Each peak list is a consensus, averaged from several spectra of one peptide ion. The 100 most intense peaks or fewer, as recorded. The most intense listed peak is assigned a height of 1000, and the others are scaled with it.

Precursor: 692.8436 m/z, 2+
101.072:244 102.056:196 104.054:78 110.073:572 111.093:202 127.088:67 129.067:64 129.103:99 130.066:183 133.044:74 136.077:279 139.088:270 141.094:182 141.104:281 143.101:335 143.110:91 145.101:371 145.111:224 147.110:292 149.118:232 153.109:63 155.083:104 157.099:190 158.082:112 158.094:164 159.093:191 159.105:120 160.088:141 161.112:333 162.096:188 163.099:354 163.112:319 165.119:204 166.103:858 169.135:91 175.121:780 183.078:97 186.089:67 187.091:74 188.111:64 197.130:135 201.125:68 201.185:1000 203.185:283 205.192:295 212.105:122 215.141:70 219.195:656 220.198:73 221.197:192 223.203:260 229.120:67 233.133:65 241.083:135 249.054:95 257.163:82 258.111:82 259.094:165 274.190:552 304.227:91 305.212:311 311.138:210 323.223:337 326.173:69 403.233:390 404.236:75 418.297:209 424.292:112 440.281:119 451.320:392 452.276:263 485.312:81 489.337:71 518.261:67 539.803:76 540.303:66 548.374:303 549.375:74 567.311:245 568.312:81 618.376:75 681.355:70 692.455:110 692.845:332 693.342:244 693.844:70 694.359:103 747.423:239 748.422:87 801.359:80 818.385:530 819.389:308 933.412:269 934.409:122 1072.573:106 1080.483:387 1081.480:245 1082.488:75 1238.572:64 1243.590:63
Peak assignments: 175.121 = y1; 274.190 = y2; 403.233 = y3; 518.261 = y4; 818.385 = y6; 933.412 = y7; 567.311 = b2; 681.355 = b3; 158.094 = y1-NH3; 257.163 = y2-NH3; 801.359 = y6-NH3; 424.292 = a1; 692.845 = p^2; 102.056 = imm E; 159.093 = imm W; 305.212 = whole tag; 404.236 = y3 13C; 568.312 = b2 13C; 693.342 = p^2 13C; 693.844 = p^2 13C2; 819.389 = y6 13C; 934.409 = y7 13C
Best candidate: [+304.2054]-FN[+0.9840]NWDEVR
Estimated confidence: high, 99%
Mods: an iTRAQ 8-plex tag on the N-terminus and deamidation on N2 | Theoretical neutral mass: 1383.6726 Da | Backbone bonds with an ion: 7 of 7 | Protein: NADPH-dependent 7-cyano-7-deazaguanine reductase (queF, Q46920) | Order taken from the database: none

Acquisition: The biological source of the sample is Escherichia coli. Fragmentation used: HCD.